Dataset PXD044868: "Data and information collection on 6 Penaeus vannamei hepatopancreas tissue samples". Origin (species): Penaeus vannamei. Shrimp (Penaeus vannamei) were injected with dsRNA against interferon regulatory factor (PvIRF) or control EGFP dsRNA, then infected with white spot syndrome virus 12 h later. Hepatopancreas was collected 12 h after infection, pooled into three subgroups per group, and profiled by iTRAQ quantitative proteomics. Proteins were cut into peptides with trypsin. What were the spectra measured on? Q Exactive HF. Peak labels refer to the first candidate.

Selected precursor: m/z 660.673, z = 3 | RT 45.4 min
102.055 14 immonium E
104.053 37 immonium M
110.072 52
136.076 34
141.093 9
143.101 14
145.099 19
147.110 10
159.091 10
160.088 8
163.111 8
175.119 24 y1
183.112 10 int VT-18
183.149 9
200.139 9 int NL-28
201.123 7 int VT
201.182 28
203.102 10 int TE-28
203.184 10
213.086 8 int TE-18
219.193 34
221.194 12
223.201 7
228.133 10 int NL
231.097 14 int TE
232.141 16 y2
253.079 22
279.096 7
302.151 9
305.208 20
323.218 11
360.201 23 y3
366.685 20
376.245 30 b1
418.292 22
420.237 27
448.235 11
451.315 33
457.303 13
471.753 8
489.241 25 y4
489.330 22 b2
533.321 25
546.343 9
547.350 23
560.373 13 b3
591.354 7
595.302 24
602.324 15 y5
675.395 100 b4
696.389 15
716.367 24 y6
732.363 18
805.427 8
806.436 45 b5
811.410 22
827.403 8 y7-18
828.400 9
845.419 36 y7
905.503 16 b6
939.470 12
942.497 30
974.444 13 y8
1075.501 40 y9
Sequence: (itraq8)-ALADMVTEENLEQGR, near certain, 99%
Modifications: an iTRAQ 8-plex tag on the N-terminus
Chemical formula: C75[13C]7H138N23[15N]O30S
Explained intensity: 46%
Bonds covered: 14 of 14
From protein: Malic enzyme (C7M84_009761, A0A423T5V2)
Residues: 540-554
Organism: Penaeus vannamei
Observed mass: 1978.997 Da
Residues the ladder does not order: none